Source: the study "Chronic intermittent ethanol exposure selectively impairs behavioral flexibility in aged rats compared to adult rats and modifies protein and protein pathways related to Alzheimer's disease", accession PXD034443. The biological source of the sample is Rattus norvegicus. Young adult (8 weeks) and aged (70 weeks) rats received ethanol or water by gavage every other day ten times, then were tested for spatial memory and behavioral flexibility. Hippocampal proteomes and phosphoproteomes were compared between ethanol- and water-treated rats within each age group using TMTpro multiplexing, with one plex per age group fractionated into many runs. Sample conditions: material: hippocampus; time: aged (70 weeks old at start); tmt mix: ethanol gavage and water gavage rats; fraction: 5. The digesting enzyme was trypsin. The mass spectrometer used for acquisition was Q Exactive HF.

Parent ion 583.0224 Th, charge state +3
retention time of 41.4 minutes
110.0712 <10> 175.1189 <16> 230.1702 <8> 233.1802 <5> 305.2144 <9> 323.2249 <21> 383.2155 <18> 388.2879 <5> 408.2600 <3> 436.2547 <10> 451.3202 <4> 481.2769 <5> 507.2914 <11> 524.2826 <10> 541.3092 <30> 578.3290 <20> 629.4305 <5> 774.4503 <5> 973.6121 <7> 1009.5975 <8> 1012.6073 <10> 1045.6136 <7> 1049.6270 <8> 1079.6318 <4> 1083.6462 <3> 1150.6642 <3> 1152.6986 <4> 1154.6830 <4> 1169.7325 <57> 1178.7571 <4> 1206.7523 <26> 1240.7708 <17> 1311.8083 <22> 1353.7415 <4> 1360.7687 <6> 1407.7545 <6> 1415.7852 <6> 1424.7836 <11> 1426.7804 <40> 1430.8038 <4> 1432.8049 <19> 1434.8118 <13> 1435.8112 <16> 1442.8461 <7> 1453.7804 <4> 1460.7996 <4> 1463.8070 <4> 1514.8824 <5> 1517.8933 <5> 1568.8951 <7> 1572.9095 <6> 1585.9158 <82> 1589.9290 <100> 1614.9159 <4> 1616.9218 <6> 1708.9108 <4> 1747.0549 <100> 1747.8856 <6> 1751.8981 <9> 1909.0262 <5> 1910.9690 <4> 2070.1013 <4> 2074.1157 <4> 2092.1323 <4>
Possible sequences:
1. (+304.21)-MAAPVK(+304.21)PPATR: 99%
PTMs: a TMTpro tag on the N-terminus and a TMTpro tag on K6
Theoretical neutral mass: 1746.0471 Da
Precursor mass error: -1.0 ppm
Share of listed intensity explained: 40%
Backbone bonds with an ion: 6 of 10
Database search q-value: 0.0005
Measured neutral mass: 1746.045 Da
Ions assigned: 175.1189 -> y1+ | 305.2144 -> cleaved tag | 408.2600 -> a1+ | 436.2547 -> b1+ | 507.2914 -> b2+ | 524.2826 -> y5-NH3+ | 541.3092 -> y5+ | 578.3290 -> b3+ | 629.4305 -> internal PVK(+304.21) | 774.4503 -> b5+ | 973.6121 -> y6+ | 1152.6986 -> y8-NH3+ | 1169.7325 -> y8+ | 1178.7571 -> a6+ | 1206.7523 -> b6+ | 1240.7708 -> y9+ | 1311.8083 -> y10+ | 1747.0549 -> parent+